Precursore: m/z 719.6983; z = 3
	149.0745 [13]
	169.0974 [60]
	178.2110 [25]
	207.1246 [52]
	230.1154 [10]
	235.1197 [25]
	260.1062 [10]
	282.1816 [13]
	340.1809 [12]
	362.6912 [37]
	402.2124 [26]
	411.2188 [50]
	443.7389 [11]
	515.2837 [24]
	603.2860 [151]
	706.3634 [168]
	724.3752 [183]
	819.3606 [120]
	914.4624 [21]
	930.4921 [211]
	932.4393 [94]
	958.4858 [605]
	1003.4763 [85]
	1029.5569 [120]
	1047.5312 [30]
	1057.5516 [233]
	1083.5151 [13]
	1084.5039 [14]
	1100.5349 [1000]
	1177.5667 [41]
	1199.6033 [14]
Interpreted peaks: 603.2860 = y5 | 819.3606 = y7 | 932.4393 = y8 | 1003.4763 = y9 | 1100.5349 = y10 | 1199.6033 = y11 | 724.3752 = b7 | 362.6912 = b7^2 | 411.2188 = b8^2 | 958.4858 = b9 | 1057.5516 = b10 | 1083.5151 = y10-NH3 | 706.3634 = b7-H2O | 402.2124 = b8-H2O^2 | 930.4921 = a9 | 1029.5569 = a10 | 169.0974 = internal PA | 207.1246 = internal PH-CO | 235.1197 = internal PH | 282.1816 = internal PAI
Putative peptide: TPRPNASPHVPAITDGQENR
Estimated probability: 90%
Modifications: none | Calculated monoisotopic mass: 2156.0723 Da | Bonds covered: 8 of 19

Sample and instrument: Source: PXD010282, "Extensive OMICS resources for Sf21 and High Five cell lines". The study covers Spodoptera frugiperda and Trichoplusia ni. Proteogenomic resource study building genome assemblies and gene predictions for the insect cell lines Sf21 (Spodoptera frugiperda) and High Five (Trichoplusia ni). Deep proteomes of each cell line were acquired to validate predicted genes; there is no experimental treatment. The sample: strain: High Five; material: cells; extract: tryptic peptides, high pH reversed-phase prefractionated; method: MaxQuant Andromeda peak list, HCD FTMS. The protein sample was treated with trypsin for digestion. Fragments with a clear isotope pattern were recalculated as singly charged ions.